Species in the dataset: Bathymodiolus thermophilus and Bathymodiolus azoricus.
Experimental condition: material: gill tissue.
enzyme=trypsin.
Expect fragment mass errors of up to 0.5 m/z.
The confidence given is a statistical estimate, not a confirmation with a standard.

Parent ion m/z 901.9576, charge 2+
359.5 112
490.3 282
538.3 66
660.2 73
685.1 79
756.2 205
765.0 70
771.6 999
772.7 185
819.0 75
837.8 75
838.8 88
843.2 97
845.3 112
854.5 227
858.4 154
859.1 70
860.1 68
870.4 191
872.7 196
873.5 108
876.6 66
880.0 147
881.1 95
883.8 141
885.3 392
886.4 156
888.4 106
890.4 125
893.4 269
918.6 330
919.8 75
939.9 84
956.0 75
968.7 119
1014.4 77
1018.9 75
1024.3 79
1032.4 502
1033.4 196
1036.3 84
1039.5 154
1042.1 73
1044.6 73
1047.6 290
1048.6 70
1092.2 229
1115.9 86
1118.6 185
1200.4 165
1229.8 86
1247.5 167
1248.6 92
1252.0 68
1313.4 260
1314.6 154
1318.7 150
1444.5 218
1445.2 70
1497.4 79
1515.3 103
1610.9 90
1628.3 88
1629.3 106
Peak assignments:
m/z 490.3: y4
m/z 771.6: y7 +PAL
m/z 918.6: y8 +M[+15.9949]
m/z 1047.6: y9 +E
m/z 1118.6: y10 +A
m/z 1247.5: y11 +E
m/z 1318.7: y12 +A
m/z 660.2: y12++
m/z 685.1: b6
m/z 756.2: b7 +A
m/z 885.3: b8 +E
m/z 1032.4: b9 +M[+15.9949]
m/z 1200.4: b11 +PA
m/z 1313.4: b12 +L
m/z 1444.5: b13 +M
m/z 538.3: b5-H2O
m/z 1014.4: b9-H2O
m/z 1610.9: b15-H2O
m/z 772.7: y7 iso1
m/z 886.4: b8 iso1
m/z 1033.4: b9 iso1
m/z 1048.6: y9 iso1
m/z 1248.6: y11 iso1
m/z 1314.6: b12 iso1
Top hit: EIELAEAEM[+15.9949]PALMALR, probability 0.99
PTMs: oxidation on M9
Molecular formula: C77H131N19O26S2
Calculated mass: 1801.8954 Da
Error: +2.9 ppm
Matched intensity: 55%
Bond coverage: 9 of 15
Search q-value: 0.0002
Residues whose order the peaks leave open: E1-L4, P10-A11, A14-R16